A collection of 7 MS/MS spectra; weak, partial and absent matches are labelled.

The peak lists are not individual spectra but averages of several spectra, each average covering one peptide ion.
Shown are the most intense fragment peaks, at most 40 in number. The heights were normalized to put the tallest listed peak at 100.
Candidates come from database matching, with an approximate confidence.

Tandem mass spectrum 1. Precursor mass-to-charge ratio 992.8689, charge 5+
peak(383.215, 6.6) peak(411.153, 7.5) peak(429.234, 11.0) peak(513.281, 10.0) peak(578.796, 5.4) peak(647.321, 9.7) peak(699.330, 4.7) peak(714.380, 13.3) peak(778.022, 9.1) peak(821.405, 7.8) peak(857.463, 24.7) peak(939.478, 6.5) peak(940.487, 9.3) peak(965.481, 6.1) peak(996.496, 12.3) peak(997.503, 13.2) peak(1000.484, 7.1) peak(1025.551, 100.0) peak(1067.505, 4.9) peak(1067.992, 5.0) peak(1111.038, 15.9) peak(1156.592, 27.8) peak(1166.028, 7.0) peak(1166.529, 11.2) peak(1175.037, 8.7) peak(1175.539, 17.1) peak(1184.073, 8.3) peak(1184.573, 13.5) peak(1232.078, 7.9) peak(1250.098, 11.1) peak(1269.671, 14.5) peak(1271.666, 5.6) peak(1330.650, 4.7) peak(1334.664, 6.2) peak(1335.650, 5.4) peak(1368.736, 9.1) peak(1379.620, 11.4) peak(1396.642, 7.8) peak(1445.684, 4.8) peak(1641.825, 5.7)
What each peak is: {"383.215": "y3+ +AHR", "647.321": "y5+ +TY", "857.463": "y7+ +PI", "429.234": "y7++", "1025.551": "y9+ +PA", "513.281": "y9++", "1156.592": "y10+ +M", "578.796": "y10++", "1269.671": "y11+ +L", "1368.736": "y12+ +V", "965.481": "y17++", "1111.038": "y20++ +GYA", "1184.573": "y21++ +F", "1250.098": "y22++ +M", "939.478": "b9+", "1396.642": "b13+", "996.496": "b19++", "1175.037": "b23++", "1175.539": "y21-H2O++", "411.153": "b4-NH3+", "1379.620": "b13-NH3+", "1166.028": "b23-H2O++", "1166.529": "b23-NH3++"}
Peptide call: QSPDINQGVDRADPLEQGAGDQGLMFGYATN[Deamidated]ETDVLMPAPITYAHR [85%]
Taxon: Escherichia coli
Residues the ladder does not order: Q1-V9, D10-D13, P14-A19, G20-G23, G27-A29, T30-D34, P38-A39, P40-I41, T42-Y43, A44-R46

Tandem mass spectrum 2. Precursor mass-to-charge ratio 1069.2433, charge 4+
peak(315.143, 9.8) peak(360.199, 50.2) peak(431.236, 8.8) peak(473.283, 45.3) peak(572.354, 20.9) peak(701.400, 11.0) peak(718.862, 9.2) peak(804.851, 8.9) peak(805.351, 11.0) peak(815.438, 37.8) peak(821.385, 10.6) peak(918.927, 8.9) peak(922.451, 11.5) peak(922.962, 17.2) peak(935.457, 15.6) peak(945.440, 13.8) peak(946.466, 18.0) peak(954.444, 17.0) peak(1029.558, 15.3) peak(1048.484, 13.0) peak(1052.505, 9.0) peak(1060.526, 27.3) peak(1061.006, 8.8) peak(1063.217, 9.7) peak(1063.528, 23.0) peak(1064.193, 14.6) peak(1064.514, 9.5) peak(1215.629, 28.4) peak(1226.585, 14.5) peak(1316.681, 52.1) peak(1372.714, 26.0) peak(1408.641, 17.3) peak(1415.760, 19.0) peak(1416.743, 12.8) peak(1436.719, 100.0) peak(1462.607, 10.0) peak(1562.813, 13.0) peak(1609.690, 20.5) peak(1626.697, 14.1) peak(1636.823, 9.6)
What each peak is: {"360.199": "y3+ +ANR", "473.283": "y4+ +L", "572.354": "y5+ +V", "701.400": "y6+ +E", "815.438": "y7+ +N", "946.466": "y8+ +M", "1060.526": "y9+ +N", "1408.641": "y12+ +SNM[Oxidation]", "1626.697": "b15+", "918.927": "b17++ +PL", "954.444": "b18++ +A", "1462.607": "b14-NH3+", "1609.690": "b15-NH3+", "804.851": "b15-H2O++", "805.351": "b15-NH3++", "945.440": "b18-H2O++", "315.143": "internal WQ"}
Peptide call: QAADEVLAGQHDDEFPLAIWQTGSGTQSNM[Oxidation]NMNEVLANR [90%]
Taxon: Escherichia coli
Residues the ladder does not order: Q1-F15, P16-L17, I19-Q27, S28-M30, A37-R39

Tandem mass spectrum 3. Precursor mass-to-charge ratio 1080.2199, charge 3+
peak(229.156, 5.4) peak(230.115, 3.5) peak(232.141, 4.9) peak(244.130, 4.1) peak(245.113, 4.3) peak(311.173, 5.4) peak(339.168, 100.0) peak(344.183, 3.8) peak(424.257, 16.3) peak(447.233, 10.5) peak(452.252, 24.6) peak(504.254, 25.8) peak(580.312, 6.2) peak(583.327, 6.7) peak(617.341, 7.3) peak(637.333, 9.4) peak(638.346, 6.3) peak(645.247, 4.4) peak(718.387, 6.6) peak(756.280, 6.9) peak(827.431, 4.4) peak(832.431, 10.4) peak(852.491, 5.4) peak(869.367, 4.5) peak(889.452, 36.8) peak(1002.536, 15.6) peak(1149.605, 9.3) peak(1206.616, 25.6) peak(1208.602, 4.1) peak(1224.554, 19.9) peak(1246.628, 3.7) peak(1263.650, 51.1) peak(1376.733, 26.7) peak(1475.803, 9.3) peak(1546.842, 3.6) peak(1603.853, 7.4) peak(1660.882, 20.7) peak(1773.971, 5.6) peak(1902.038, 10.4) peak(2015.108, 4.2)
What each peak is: {"232.141": "y2+ +GR", "447.233": "y5+ +GGT", "504.254": "y6+ +G", "617.341": "y7+ +I", "718.387": "y8+ +T", "832.431": "y9+ +N", "889.452": "y10+ +G", "1002.536": "y11+ +L", "1149.605": "y12+ +F", "1206.616": "y13+ +G", "1263.650": "y14+ +G", "1376.733": "y15+ +L", "1475.803": "y16+ +V", "1546.842": "y17+ +A", "1603.853": "y18+ +G", "1660.882": "y19+ +G", "1773.971": "y20+ +I", "1902.038": "y22+ +GA", "2015.108": "y23+ +I", "339.168": "b3+ +Q[Gln->pyro-Glu]VQ", "452.252": "b4+ +I", "580.312": "b5+ +Q", "637.333": "b6+ +G", "1224.554": "b12+", "1246.628": "y14-NH3+", "311.173": "a3+", "424.257": "a4+", "638.346": "b6+ 13C"}
Peptide call: Q[Gln->pyro-Glu]VQIQGGDDSNVIGAIGGAVLGGFLGNTIGGGTGR [99%]
Residues the ladder does not order: Q1-Q3, G7-V12, G14-A15, G31-T33, G34-R35

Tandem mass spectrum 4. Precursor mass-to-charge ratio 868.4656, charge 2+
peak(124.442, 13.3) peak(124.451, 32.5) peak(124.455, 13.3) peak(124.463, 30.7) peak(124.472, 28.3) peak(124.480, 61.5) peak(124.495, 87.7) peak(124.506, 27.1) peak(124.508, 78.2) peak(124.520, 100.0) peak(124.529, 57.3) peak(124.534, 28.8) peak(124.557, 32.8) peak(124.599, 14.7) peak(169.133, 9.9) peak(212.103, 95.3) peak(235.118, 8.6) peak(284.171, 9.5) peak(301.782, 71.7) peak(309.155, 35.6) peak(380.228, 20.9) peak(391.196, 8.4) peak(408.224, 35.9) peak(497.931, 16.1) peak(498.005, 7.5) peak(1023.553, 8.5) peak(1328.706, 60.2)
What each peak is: {"284.171": "y2+ +HK", "1023.553": "y9+", "1328.706": "y12+ +PHA", "212.103": "b2+ +PN", "309.155": "b3+ +P", "408.224": "b4+ +V", "391.196": "b4-NH3+", "380.228": "a4+"}
Peptide call: PNPVPHAHVVTTTTHK [90%]
Taxon: Escherichia coli
Residues the ladder does not order: P1-N2, P5-A7, H8-T14, H15-K16

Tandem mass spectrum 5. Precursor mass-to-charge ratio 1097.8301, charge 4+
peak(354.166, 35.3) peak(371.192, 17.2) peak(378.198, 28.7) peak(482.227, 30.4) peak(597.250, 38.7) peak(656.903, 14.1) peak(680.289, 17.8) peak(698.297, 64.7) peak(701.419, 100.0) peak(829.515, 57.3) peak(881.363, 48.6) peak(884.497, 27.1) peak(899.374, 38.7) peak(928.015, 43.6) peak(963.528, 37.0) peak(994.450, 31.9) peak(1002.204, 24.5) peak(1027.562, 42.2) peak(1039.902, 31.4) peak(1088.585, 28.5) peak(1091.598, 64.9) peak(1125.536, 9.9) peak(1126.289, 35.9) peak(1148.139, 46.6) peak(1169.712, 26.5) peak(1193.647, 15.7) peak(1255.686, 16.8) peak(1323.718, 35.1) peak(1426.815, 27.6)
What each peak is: {"378.198": "y4+", "701.419": "y7+ +PLL", "829.515": "y8+ +K", "1169.712": "y11+ +NLI", "1426.815": "y14+ +DAA", "884.497": "y18++", "928.015": "y19++ +S", "963.528": "y20++ +A", "1027.562": "y22++ +GA", "1091.598": "y24++ +GA", "1148.139": "y25++ +I", "1323.718": "y28++ +HTI", "1088.585": "y33+++", "1126.289": "y34+++ +L", "354.166": "b3+ +Q[Gln->pyro-Glu]LE", "482.227": "b4+ +Q", "597.250": "b5+ +D", "698.297": "b6+ +T", "899.374": "b8+ +NS", "1125.536": "b10+ +IL", "680.289": "b6-H2O+", "881.363": "b8-H2O+", "994.450": "b9-H2O+", "371.192": "internal LEQ"}
Peptide call: Q[Gln->pyro-Glu]LEQDTNSILFIDEIHTIIGAGAASGGQVDAANLIKPLLSSGK [90%]
Taxon: Escherichia coli
Residues the ladder does not order: Q1-E3, N7-S8, F11-I15, H16-I18, G20-A21, G22-A23, G26-V29, D30-A32, N33-I35, P37-L39, S40-K43

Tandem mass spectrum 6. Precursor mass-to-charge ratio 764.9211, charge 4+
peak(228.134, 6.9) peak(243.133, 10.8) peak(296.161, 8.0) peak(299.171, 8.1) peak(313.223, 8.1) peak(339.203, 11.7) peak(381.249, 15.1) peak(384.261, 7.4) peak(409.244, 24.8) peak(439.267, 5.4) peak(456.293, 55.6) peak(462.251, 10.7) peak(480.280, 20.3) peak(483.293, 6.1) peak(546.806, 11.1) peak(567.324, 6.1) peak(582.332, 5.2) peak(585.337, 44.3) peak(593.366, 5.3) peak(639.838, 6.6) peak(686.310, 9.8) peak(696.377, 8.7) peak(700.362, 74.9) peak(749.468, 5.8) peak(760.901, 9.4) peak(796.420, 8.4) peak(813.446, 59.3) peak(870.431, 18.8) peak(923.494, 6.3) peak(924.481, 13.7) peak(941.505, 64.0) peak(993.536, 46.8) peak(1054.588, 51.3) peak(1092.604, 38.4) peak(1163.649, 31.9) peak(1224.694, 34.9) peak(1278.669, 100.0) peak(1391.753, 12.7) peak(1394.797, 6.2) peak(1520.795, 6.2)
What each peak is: {"456.293": "y4+", "585.337": "y5+ +E", "700.362": "y6+ +D", "813.446": "y7+ +I", "941.505": "y8+ +Q", "1054.588": "y9+ +I", "1224.694": "y11+ +GI", "1394.797": "y13+ +GI", "296.161": "b3+ +Q[Gln->pyro-Glu]IA", "409.244": "b4+ +L", "480.280": "b5+ +A", "593.366": "b6+ +L", "749.468": "b7+ +R", "993.536": "b9+ +DE", "1092.604": "b10+ +V", "546.806": "b10++", "1163.649": "b11+ +A", "1278.669": "b12+ +D", "639.838": "b12++", "1391.753": "b13+ +L", "696.377": "b13++", "1520.795": "b14+ +E", "760.901": "b14++", "796.420": "b15++ +A", "439.267": "y4-NH3+", "567.324": "y5-H2O+", "923.494": "y8-H2O+", "924.481": "y8-NH3+", "462.251": "y8-H2O++", "381.249": "a4+", "228.134": "internal GIG", "243.133": "internal LE", "299.171": "internal AGIG"}
Peptide call: Q[Gln->pyro-Glu]IALALRDEVADLEAAGIGIIQIDEPALR [99%]
Taxon: Escherichia coli
Residues the ladder does not order: Q1-A3, D8-E9, G17-I18, G19-I20, P26-R29

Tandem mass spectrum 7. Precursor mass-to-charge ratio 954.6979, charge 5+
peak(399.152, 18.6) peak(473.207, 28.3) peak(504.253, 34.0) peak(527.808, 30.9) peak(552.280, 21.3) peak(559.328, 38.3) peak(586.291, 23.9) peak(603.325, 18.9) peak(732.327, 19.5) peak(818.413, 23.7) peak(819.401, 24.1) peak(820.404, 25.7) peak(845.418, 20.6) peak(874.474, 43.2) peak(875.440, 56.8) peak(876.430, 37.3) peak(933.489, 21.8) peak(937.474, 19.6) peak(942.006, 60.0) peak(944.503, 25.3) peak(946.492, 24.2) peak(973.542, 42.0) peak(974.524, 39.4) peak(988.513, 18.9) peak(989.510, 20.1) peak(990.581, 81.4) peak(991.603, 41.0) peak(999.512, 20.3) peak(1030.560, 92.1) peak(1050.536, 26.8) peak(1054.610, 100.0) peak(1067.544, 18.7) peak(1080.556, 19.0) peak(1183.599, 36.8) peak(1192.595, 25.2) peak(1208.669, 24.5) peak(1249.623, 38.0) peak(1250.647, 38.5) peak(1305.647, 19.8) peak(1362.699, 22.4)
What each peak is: {"504.253": "y6+", "603.325": "y7+ +V", "818.413": "y9+ +NT", "875.440": "y10+ +G", "988.513": "y11+ +L", "1192.595": "y13+ +GF", "1249.623": "y14+ +G", "1362.699": "y15+ +L", "944.503": "y22++", "819.401": "b7+", "876.430": "b8+ +G", "942.006": "b17++", "586.291": "y7-NH3+", "552.280": "b5-NH3+", "933.489": "b17-NH3++", "989.510": "y11+ 13C"}
Peptide call: QVQNVSYGTIVNVRPVQIQGGDDSN[Deamidated]VIGAIGGAVLGGFLGNTVGGGTGR [70%] / QVQNVSYGTIVN[Deamidated]VRPVQIQGGDDSNVIGAIGGAVLGGFLGNTVGGGTGR [10%]
Same sequence; the site is what is uncertain.
Taxon: Escherichia coli

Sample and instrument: Organism: Escherichia coli. The spectra were recorded with HCD fragmentation.